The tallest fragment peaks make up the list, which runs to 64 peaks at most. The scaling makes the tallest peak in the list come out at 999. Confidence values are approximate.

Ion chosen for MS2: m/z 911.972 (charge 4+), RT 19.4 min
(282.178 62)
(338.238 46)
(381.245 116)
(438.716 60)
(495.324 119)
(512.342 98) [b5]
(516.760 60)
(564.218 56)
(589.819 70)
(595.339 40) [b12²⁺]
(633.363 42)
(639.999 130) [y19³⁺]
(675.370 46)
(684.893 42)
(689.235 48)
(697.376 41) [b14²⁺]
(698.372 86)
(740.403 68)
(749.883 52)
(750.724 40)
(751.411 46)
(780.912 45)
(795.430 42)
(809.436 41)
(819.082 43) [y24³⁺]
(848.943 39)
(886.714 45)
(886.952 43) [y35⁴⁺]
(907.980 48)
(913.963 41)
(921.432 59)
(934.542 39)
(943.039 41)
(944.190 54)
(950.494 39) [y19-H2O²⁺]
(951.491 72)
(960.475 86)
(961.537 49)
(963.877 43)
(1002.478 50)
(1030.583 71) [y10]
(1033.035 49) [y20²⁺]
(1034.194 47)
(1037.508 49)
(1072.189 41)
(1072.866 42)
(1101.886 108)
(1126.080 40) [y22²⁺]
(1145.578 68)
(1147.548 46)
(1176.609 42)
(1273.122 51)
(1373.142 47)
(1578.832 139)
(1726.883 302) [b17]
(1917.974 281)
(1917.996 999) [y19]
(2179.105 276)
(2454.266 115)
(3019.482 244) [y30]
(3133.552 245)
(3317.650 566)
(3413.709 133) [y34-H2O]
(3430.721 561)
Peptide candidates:
- VLLSVLGNHQGAGFAN(+0.98)FPSQQAASAFAKQLSDAVAK at M+1: 50%
- another sequence or form: 50%

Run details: Protein digestion was performed with trypsin. Tandem mass spectra were obtained on timsTOF Pro by means of CID fragmentation.